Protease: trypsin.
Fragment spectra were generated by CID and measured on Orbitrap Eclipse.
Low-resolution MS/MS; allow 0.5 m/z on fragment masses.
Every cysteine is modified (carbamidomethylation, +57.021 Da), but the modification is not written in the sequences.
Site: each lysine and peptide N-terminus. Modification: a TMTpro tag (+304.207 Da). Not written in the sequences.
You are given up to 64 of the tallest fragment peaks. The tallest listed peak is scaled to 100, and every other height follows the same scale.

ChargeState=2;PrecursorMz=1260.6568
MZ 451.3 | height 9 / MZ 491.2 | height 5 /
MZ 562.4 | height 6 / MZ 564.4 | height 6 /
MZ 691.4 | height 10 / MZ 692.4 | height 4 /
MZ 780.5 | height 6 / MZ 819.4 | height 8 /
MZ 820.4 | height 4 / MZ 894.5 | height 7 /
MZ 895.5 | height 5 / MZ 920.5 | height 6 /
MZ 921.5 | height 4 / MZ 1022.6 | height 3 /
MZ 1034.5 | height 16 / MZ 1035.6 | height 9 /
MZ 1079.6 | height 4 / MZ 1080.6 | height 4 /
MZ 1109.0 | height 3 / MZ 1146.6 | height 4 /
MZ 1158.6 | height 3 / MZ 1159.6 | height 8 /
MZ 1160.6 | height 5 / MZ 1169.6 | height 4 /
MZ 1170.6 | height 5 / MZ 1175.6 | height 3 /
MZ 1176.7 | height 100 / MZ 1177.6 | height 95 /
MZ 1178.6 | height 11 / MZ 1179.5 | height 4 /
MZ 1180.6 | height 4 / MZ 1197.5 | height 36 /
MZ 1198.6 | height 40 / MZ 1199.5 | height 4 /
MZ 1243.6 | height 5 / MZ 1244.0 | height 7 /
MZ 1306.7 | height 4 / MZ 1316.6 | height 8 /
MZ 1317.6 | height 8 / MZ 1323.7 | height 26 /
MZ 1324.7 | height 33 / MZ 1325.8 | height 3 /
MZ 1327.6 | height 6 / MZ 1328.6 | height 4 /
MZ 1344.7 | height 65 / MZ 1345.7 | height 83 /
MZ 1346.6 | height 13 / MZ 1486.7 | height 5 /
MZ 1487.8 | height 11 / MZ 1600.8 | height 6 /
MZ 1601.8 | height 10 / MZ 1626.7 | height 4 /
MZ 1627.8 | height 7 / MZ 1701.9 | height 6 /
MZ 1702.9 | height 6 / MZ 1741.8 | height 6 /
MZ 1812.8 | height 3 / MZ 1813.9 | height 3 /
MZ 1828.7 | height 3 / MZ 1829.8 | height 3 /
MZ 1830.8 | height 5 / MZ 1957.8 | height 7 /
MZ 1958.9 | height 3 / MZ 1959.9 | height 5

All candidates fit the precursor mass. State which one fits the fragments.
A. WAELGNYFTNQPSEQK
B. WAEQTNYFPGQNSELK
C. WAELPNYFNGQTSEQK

Select B (WAEQTNYFPGQNSELK). Match counts for b and y ions: 7 for A, 22 for B and 9 for C.

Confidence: very high, 99%
What each peak is:
y1	451.3
b1	491.2
b2	562.4
y2	564.4
b3	691.4
b3 M+1	692.4
y4	780.5
b4	819.4
b4 M+1	820.4
y5	894.5
y5 M+1	895.5
b5	920.5
b5 M+1	921.5
y6	1022.6
b6	1034.5
b6 M+1	1035.6
y7	1079.6
y8-H2O	1158.6
y8-NH3	1159.6
y8-NH3 M+1	1160.6
a7	1169.6
y8	1176.7
b7-NH3	1180.6
b7	1197.5
y9-NH3	1306.7
a8	1316.6
y9	1323.7
b8-NH3	1327.6
b8-NH3 M+1	1328.6
b8	1344.7
y10	1486.7
y11	1600.8
b11	1626.7
y12	1701.9
y12 M+1	1702.9
y13-NH3	1812.8
y13-NH3 M+1	1813.9